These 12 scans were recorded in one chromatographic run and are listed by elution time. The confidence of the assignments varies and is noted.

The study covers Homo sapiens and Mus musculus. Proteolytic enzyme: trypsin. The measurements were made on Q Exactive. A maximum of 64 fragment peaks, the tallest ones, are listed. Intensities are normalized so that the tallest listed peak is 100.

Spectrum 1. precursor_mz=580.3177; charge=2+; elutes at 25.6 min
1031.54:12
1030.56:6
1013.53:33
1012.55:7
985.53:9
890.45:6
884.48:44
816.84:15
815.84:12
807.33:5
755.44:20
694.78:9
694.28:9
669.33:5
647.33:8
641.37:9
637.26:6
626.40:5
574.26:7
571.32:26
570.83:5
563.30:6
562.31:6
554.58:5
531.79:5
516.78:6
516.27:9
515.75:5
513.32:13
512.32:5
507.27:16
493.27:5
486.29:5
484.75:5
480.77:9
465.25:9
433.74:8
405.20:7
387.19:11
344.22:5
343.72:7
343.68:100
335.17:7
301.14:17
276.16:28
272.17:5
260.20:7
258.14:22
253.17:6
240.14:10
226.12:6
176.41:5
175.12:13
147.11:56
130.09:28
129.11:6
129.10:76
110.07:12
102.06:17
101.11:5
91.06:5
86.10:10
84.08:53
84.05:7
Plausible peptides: {"LRKDLEEEK": "90%"}
Precursor error: -3.1 ppm | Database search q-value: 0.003 | Protein's organism: Homo sapiens
Matched peaks:
immonium E-H2O 84.05
immonium K-NH3 84.08
immonium L/I 86.10
immonium K 101.11
immonium E 102.06
y(1)-H2O 129.10
y(1)-NH3 130.09
y(1) 147.11
b(2)-NH3 253.17
y(2)-H2O 258.14
y(2) 276.16
y(3)-H2O 387.19
y(3) 405.20
b(7)-H2O++ 433.74
b(8)++ 507.27
b(4) 513.32
parent-H2O++ 571.32
b(5) 626.40
y(5) 647.33
b(6) 755.44
b(7) 884.48
y(7) 890.45
a(8) 985.53
b(8) 1013.53

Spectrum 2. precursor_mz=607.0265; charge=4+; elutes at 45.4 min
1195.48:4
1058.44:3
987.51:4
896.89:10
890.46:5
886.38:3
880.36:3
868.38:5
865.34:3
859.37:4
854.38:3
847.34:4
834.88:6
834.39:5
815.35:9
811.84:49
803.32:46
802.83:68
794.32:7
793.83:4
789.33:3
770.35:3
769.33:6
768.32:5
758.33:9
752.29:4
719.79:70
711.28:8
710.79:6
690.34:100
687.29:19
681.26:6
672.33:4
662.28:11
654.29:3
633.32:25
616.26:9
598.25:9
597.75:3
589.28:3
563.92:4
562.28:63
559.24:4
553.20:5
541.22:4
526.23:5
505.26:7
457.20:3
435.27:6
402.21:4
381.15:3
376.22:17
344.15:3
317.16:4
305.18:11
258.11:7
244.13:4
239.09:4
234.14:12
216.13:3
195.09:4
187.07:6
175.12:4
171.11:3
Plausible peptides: no confident match

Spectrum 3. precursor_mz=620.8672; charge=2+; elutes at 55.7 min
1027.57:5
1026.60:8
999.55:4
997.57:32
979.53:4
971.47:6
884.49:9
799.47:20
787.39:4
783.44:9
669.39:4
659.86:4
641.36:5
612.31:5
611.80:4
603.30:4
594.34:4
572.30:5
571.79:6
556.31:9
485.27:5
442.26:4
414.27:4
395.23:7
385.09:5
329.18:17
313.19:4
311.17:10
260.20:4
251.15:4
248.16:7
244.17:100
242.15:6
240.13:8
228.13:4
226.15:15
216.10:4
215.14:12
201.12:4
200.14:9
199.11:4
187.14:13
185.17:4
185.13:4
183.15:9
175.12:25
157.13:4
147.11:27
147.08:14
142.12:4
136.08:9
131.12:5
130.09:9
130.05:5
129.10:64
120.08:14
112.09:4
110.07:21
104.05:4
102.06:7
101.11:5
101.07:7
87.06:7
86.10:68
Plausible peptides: {"VQTLSNQPLLK": "35%", "something unlisted": "65%"}
Matched peaks:
immonium L/I 86.10
immonium N 87.06
immonium Q 101.07
immonium K 101.11
y(1)-H2O 129.10
y(1)-NH3 130.09
y(1) 147.11
a(2) 200.14
b(2) 228.13
y(2) 260.20
b(3)-H2O 311.17
b(3) 329.18
a(4) 414.27
b(4) 442.26
y(7) 799.47

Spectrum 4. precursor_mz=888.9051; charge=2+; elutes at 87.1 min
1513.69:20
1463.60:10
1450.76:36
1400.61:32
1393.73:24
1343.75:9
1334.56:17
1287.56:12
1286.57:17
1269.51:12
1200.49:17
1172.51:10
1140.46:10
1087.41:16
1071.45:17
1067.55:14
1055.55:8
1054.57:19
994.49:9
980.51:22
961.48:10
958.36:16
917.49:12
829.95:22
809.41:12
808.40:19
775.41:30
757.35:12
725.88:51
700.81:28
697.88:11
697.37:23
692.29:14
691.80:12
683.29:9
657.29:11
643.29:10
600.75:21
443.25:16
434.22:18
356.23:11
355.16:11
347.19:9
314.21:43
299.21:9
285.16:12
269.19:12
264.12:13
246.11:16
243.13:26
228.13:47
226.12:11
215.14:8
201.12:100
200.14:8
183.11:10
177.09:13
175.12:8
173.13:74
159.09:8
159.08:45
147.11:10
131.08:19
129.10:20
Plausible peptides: unknown
Part of the spectrum fits: AGVVGPELHEQLLSAEK, 2+, precursor 888.98. Ions: y(1) 147.11, b(3) 228.13, y(3) 347.19, y(4) 434.22, y(8) 917.49, y(12) 1393.73, y(13) 1450.76

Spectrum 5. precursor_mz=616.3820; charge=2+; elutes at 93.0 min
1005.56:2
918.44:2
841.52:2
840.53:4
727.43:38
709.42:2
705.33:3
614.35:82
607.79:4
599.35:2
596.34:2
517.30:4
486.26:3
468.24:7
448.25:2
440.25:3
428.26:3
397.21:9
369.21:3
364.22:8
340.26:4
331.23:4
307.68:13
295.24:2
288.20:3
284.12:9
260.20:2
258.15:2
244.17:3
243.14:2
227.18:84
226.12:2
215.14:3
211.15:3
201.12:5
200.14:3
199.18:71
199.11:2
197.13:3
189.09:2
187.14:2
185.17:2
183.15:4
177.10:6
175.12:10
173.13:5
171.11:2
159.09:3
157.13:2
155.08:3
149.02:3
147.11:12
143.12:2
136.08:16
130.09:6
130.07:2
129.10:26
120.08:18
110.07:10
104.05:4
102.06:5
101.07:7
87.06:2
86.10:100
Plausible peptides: unknown

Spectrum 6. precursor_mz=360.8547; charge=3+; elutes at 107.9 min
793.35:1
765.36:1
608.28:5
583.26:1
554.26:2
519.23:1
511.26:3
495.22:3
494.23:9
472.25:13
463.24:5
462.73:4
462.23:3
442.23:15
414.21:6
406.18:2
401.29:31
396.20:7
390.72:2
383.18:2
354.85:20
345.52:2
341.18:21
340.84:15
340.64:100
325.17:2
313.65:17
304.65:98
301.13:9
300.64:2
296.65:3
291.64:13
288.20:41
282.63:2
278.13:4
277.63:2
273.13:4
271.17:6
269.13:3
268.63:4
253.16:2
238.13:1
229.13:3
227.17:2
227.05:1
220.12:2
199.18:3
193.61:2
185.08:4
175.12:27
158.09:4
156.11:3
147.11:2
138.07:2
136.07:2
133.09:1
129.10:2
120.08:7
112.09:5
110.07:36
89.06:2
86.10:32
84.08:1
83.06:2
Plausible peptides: no confident match

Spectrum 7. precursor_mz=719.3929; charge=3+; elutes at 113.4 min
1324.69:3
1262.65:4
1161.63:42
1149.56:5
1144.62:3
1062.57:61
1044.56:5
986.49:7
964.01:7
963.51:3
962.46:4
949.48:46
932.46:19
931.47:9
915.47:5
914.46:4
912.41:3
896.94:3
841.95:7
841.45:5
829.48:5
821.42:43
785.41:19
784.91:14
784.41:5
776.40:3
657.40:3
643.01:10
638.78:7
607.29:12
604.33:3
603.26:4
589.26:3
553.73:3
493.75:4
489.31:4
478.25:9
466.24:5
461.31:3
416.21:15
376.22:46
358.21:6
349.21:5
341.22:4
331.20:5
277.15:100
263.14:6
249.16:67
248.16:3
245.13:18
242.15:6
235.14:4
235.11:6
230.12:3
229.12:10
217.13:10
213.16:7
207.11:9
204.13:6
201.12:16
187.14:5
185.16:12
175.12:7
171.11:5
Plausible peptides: unknown

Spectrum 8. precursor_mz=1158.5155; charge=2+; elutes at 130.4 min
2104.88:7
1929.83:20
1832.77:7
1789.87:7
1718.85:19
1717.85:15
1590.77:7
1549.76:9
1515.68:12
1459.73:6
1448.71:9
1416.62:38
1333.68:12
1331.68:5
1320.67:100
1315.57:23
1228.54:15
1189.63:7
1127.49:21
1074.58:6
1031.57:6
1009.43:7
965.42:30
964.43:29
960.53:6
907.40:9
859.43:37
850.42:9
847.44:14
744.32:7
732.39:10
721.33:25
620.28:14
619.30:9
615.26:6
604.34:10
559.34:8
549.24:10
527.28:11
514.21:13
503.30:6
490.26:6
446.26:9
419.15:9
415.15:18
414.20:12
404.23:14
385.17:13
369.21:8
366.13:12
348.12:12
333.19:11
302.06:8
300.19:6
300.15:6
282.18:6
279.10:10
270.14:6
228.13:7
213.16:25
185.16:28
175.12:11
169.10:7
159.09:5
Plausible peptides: no reliable match

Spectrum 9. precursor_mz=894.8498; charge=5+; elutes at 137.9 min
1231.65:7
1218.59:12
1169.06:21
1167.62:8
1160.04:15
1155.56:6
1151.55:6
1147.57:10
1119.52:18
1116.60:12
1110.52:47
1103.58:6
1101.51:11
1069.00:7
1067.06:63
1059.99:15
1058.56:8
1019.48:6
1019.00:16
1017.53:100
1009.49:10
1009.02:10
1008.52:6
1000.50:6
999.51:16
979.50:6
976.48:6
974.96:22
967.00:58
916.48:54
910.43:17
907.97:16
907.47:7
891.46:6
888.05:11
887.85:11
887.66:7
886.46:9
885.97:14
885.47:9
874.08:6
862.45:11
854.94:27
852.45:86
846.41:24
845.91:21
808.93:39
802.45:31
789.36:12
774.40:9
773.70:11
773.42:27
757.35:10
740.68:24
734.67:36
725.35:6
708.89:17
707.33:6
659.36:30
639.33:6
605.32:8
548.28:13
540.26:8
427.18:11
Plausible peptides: unidentified

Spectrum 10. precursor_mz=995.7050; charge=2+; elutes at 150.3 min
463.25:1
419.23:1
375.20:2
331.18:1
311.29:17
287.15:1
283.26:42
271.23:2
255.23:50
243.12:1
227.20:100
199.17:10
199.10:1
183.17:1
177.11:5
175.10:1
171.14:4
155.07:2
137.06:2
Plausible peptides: no peptide assigned

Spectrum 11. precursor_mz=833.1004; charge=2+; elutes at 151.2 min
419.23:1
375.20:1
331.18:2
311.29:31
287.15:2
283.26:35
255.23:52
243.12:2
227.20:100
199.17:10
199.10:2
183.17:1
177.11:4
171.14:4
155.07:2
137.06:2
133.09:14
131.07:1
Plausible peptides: no peptide assigned

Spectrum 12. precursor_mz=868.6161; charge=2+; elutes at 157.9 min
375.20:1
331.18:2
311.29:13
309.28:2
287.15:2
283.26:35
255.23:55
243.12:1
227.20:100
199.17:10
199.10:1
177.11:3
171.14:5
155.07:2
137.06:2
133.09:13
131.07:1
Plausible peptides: no confident match